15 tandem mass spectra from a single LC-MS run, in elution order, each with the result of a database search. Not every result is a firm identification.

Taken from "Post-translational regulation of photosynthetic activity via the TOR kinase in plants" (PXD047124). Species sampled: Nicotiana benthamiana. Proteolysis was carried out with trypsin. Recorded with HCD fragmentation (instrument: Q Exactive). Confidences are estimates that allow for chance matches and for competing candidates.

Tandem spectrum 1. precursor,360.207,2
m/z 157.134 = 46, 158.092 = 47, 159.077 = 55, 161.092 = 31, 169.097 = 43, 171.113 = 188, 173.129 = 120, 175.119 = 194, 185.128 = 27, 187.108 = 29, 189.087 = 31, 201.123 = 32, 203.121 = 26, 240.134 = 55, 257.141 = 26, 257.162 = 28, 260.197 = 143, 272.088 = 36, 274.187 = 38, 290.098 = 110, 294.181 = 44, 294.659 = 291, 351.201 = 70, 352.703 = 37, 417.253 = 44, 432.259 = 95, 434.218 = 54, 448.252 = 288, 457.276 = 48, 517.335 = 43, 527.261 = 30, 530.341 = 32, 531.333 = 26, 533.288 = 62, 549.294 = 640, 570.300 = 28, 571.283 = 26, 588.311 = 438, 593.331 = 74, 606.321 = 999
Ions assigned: 175.119 (y(1)) | 274.187 (y(2)) | 448.252 (y(4)) | 549.294 (y(5)) | 606.321 (y(6)) | 171.113 (b(2)) | 158.092 (y(1)-NH3) | 257.162 (y(2)-NH3) | 588.311 (y(6)-H2O) | 294.659 (y(6)-H2O++) | 351.201 (precursor-H2O++) | 159.077 (internal GT) | 161.092 (internal TS-CO) | 169.097 (internal SV-H2O) | 187.108 (internal SV) | 189.087 (internal TS)
Interpretation: LGTSSVR, 0.85 or none of these, 0.15
Modified residues: none; Share of listed intensity explained: 73%; Bond coverage: 5 of 6

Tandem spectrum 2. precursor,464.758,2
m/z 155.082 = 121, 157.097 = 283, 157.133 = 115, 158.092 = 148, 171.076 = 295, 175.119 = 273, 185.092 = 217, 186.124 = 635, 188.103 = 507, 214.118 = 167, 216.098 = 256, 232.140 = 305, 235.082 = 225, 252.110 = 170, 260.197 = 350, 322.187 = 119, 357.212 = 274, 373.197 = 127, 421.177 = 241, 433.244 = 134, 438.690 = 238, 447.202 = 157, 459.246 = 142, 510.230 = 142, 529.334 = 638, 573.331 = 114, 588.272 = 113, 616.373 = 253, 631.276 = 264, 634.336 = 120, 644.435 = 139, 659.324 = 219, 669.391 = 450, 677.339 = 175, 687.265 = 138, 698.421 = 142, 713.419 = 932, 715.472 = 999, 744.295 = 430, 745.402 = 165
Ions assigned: 529.334 (y(5)) | 713.419 (y(7)) | 357.212 (y(7)++) | 216.098 (b(2)) | 188.103 (a(2))
Interpretation: NTPSPLATK, 0.55 or none of these, 0.45

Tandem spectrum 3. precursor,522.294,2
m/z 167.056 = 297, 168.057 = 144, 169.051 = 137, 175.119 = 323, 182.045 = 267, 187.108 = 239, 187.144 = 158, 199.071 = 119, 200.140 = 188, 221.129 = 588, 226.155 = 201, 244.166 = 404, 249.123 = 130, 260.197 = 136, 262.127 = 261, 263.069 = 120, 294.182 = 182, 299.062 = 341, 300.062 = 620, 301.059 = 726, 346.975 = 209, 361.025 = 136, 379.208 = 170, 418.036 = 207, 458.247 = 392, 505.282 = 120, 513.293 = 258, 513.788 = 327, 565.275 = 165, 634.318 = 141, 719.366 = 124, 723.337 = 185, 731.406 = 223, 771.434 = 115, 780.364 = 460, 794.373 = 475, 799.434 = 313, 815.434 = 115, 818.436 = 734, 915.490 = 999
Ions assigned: 175.119 (y(1)) | 731.406 (y(7)) | 818.436 (y(8)) | 915.490 (y(9)) | 458.247 (y(9)++) | 226.155 (b(2)) | 513.293 (precursor-H2O++) | 513.788 (precursor-NH3++)
Interpretation: KPSGGIESLR, 0.60 or none of these, 0.40

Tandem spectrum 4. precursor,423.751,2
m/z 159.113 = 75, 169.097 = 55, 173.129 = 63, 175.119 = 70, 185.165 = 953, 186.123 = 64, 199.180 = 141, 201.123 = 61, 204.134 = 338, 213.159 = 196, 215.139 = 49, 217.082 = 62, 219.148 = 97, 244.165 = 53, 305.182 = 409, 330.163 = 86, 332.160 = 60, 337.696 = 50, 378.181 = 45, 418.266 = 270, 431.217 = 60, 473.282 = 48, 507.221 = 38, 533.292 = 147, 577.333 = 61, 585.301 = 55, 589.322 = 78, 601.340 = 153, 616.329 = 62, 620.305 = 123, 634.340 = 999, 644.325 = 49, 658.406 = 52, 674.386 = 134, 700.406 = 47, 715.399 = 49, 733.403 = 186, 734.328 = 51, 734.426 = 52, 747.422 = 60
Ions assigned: 418.266 (y(4)) | 533.292 (y(5)) | 634.340 (y(6)) | 747.422 (y(7)) | 213.159 (b(2)) | 201.123 (y(4)-NH3++) | 616.329 (y(6)-H2O) | 185.165 (a(2)) | 215.139 (internal LT) | 217.082 (internal TD) | 330.163 (internal LTD)
Interpretation: VLTDGITK, 0.85 or none of these, 0.15
Modified residues: none; Share of listed intensity explained: 52%; Bond coverage: 4 of 7

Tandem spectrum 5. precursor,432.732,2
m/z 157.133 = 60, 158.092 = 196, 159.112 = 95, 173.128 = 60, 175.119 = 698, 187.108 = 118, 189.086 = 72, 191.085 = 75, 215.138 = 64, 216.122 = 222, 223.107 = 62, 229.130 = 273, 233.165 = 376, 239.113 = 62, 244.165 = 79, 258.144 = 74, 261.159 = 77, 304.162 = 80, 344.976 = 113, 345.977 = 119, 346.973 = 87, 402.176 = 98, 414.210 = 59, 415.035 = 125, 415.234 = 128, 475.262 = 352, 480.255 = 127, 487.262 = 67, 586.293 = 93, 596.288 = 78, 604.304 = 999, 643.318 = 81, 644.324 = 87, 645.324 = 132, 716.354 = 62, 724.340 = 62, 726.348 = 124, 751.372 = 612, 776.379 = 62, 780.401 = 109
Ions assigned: 175.119 (y(1)) | 475.262 (y(4)) | 604.304 (y(5)) | 751.372 (y(6)) | 261.159 (b(2)) | 158.092 (y(1)-NH3) | 229.130 (y(4)-H2O++) | 586.293 (y(5)-H2O) | 233.165 (a(2))
Interpretation: LFESNVR, 0.75 or none of these, 0.25

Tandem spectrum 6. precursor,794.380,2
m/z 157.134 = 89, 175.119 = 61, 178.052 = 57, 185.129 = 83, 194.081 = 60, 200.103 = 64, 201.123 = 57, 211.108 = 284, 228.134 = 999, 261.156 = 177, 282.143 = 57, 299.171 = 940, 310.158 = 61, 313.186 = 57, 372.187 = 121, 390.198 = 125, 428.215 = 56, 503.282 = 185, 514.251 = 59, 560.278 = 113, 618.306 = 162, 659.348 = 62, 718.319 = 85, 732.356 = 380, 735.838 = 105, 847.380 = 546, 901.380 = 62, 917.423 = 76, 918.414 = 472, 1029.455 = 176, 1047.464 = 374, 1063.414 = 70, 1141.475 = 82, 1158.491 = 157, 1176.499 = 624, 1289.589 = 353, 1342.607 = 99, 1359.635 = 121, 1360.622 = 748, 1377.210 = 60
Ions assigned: no assignments
Interpretation: unknown

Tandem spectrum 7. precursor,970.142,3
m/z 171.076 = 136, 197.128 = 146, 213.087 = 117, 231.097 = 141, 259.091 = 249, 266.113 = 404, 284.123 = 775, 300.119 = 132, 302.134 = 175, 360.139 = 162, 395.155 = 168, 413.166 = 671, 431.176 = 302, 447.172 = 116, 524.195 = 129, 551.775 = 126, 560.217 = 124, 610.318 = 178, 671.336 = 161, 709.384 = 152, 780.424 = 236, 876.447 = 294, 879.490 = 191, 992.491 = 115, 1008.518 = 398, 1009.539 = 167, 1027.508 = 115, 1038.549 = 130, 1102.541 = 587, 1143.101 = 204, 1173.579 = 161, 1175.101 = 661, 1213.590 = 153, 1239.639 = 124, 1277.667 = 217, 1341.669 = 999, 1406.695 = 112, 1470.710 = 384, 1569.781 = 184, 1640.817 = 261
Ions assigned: no assignments
Interpretation: no confident match

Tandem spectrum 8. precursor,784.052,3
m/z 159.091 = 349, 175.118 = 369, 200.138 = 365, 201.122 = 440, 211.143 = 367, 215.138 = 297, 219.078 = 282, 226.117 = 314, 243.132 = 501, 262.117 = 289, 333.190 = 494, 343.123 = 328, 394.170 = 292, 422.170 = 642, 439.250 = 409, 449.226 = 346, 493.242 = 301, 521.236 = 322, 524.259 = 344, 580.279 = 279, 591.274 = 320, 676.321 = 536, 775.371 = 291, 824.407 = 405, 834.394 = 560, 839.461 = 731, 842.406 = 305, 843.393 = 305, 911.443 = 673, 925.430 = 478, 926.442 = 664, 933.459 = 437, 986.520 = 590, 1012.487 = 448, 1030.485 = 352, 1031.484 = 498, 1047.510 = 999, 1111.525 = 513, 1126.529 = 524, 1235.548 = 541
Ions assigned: 449.226 (y(4)) | 824.407 (y(7)) | 911.443 (y(8)) | 1012.487 (y(9)) | 1126.529 (y(10)) | 676.321 (y(12)++) | 201.122 (b(2))
Interpretation: LSDSAPLLDSPQNTSFDLSQSK, 0.90
Modified residues: none; Share of listed intensity explained: 19%; Bond coverage: 7 of 21

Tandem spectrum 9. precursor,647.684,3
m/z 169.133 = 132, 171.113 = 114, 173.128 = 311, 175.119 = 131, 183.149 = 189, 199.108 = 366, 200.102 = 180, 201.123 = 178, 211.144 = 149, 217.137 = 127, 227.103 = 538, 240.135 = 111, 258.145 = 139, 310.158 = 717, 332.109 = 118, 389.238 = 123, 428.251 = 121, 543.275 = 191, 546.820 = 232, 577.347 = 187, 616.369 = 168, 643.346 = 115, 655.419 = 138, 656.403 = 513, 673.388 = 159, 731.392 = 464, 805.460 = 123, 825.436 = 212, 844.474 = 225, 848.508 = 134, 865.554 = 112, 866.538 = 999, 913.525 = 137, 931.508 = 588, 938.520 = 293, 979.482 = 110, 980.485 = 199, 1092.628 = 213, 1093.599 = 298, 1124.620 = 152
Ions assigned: no assignments
Interpretation: unidentified

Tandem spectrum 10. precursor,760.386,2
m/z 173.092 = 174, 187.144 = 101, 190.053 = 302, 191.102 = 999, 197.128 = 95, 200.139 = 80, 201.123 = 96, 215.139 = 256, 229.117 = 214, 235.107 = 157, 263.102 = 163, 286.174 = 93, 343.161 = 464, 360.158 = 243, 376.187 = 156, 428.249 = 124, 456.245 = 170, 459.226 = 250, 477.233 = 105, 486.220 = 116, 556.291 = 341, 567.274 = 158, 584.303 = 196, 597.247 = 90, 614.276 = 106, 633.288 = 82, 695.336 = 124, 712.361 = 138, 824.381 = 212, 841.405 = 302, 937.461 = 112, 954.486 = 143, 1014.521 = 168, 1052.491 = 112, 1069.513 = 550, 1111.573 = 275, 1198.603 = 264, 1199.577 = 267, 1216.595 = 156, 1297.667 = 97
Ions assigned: no assignments
Interpretation: none found

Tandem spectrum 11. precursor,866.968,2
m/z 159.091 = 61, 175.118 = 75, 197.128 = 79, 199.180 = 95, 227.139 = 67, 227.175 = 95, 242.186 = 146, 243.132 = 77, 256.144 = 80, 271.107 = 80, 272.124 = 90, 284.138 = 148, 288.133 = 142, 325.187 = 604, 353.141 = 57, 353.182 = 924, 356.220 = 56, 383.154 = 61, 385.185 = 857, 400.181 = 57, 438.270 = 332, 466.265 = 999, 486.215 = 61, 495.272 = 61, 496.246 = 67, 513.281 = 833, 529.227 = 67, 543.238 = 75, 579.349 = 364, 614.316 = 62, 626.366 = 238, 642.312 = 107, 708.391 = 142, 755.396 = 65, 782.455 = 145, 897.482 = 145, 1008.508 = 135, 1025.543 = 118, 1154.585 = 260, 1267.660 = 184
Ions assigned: no assignments
Interpretation: unknown

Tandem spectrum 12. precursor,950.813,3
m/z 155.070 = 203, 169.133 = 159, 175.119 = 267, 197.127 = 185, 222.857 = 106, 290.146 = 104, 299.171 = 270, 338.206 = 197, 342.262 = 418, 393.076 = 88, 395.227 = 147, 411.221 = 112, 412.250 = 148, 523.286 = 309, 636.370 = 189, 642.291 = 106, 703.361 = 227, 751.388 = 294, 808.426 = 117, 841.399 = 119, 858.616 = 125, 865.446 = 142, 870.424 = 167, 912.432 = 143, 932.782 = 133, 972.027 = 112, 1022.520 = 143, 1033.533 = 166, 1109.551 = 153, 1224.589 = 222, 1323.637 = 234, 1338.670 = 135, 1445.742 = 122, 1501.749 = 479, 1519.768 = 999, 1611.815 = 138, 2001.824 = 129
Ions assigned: no assignments
Interpretation: unassigned

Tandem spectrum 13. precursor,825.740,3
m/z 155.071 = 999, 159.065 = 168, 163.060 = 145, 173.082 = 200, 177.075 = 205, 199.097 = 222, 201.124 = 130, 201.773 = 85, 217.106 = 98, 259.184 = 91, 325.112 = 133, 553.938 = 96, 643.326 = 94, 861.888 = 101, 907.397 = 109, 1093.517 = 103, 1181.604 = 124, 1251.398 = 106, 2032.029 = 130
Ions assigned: no assignments
Interpretation: none found

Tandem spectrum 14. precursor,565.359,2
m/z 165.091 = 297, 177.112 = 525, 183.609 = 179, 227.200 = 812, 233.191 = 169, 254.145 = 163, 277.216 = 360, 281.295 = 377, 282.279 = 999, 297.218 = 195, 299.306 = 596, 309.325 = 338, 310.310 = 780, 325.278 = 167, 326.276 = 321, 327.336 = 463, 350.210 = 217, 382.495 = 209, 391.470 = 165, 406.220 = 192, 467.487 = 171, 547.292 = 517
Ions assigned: no assignments
Interpretation: unassigned

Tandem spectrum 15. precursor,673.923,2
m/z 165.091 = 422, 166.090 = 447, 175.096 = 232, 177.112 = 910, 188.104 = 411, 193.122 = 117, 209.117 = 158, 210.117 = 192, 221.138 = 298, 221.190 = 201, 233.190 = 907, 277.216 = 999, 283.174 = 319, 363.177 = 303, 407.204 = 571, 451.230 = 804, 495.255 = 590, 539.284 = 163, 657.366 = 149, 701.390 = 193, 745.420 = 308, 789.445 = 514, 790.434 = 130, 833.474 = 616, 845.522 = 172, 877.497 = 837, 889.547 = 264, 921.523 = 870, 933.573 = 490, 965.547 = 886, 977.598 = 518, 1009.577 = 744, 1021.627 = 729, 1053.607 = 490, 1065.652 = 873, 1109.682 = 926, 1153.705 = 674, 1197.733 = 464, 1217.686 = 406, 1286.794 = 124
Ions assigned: no assignments
Interpretation: none found